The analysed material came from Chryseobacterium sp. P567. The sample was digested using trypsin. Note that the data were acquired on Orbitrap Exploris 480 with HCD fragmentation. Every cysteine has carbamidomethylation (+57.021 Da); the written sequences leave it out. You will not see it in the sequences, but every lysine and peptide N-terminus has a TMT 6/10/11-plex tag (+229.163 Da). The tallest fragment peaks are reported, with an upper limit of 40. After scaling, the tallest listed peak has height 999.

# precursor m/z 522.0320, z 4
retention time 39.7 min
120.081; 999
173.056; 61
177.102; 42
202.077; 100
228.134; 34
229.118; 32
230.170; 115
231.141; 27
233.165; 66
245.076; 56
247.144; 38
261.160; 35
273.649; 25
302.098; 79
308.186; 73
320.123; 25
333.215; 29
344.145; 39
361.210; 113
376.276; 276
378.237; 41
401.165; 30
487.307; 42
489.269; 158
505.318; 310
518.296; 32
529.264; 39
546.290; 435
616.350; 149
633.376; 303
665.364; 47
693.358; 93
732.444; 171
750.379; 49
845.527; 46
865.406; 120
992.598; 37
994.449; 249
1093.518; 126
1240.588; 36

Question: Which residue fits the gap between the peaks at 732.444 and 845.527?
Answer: A residue mass of 113.084, that of leucine or isoleucine (L/I), matches the observed gap of 113.083.

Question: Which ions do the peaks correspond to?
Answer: {"imm. F": 120.081, "int GD": 173.056, "int VQ": 228.134, "int EV": 229.118, "tag ion": 230.170, "int FI-CO": 233.165, "int DE": 245.076, "int VF": 247.144, "int FI": 261.160, "int GDE": 302.098, "y(3)-H2O^2+": 308.186, "int FGD": 320.123, "a(1)": 333.215, "int DEV": 344.145, "b(1)": 361.210, "y(1)": 376.276, "int GDEV": 401.165, "y(2)-H2O": 487.307, "b(2)": 489.269, "y(2)": 505.318, "a(3)": 518.296, "b(3)-NH3": 529.264, "b(3)": 546.290, "y(3)-NH3": 616.350, "y(3)": 633.376, "a(4)": 665.364, "b(4)": 693.358, "y(4)": 732.444, "b(5)": 750.379, "y(5)": 845.527, "b(6)": 865.406, "y(6)": 992.598, "b(7)": 994.449, "b(8)": 1093.518, "b(9)": 1240.588}

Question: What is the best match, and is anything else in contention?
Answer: MQGFGDEVFIVQEK
Chance of being right: 99%